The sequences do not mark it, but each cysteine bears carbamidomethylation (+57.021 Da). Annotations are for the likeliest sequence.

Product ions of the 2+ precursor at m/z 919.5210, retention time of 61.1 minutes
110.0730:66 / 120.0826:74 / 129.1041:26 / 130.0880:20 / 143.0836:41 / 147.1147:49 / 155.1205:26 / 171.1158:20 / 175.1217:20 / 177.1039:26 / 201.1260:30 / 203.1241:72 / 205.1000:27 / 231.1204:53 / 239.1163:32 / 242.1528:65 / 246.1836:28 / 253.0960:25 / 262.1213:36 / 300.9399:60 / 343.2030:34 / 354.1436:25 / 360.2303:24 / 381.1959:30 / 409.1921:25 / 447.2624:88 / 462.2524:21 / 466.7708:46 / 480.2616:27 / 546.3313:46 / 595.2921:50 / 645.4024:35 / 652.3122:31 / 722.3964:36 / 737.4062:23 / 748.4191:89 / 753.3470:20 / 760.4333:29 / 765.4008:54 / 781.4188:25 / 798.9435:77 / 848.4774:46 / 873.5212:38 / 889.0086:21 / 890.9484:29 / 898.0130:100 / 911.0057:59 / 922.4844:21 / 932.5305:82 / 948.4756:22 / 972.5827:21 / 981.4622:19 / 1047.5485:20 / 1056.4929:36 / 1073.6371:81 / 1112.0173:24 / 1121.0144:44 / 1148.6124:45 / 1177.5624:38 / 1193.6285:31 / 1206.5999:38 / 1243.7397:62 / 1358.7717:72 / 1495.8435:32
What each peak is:
| m/z | ion |
|---|---|
| 147.1147 | y1 |
| 246.1836 | y2 |
| 360.2303 | y3 |
| 447.2624 | y4 |
| 546.3313 | y5 |
| 645.4024 | y6 |
| 760.4333 | y7 |
| 873.5212 | y8 |
| 972.5827 | y9 |
| 1073.6371 | y10 |
| 1243.7397 | y12 |
| 1358.7717 | y13 |
| 1495.8435 | y14 |
| 748.4191 | y14++ |
| 798.9435 | y15++ |
| 848.4774 | y16++ |
| 143.0836 | b1 |
| 242.1528 | b2 |
| 343.2030 | b3 |
| 480.2616 | b4 |
| 595.2921 | b5 |
| 652.3122 | b6 |
| 765.4008 | b7 |
| 1193.6285 | b11 |
| 129.1041 | y1-H2O |
| 130.0880 | y1-NH3 |
| 462.2524 | b4-H2O |
| 737.4062 | a7 |
| 911.0057 | prec-NH3++ |
| 171.1158 | internal-GI |
| 201.1260 | internal-VT |
| 239.1163 | internal-TH |
| 253.0960 | internal-HD |
| 354.1436 | internal-THD |
| 110.0730 | H immonium |
Candidate sequences:
1. (carb)-VVTHDGITVLDVVSNVK	probable, 90%
Modified residues: carbamylation on the N-terminus
Elemental formula: C80H136N22O27
Precursor error: +17.9 ppm
Observed mass: 1837.027 Da

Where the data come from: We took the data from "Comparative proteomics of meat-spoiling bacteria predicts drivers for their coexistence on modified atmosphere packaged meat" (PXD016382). The sample: material: bacterial cells; medium: meat simulation medium; time: exponential growth phase. Enzymatic digestion was performed using trypsin. The measurements used Q Exactive HF-X as the mass spectrometer and HCD for fragmentation.